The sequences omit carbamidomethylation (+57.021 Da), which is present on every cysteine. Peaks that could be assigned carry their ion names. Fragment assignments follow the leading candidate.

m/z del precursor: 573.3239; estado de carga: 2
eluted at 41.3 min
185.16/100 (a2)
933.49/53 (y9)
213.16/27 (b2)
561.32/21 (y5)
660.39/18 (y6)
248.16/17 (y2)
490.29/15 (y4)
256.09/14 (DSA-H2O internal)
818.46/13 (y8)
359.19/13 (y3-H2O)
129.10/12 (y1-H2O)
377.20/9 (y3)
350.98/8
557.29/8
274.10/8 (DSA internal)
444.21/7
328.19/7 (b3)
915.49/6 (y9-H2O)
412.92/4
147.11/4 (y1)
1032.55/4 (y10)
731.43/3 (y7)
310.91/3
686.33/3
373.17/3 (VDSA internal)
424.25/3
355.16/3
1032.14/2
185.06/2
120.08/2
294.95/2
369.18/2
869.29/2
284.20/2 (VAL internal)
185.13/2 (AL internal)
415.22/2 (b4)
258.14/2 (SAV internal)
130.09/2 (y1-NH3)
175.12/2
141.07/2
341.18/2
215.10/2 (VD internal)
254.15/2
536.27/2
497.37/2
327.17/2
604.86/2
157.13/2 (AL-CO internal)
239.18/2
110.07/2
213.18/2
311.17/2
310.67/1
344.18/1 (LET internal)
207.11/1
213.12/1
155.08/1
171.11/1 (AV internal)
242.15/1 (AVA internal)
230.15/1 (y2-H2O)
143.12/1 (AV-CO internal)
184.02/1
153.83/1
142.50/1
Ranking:
* LVDSAVALETK, 0.99
Formula: C50H88N12O18
Calculated mass: 1144.6340 Da
Error: -0.6 ppm
Backbone bonds with an ion: 10 of 10
Precursor neutral mass: 1144.633 Da

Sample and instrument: Sample species: Homo sapiens. Ions fragmented via HCD.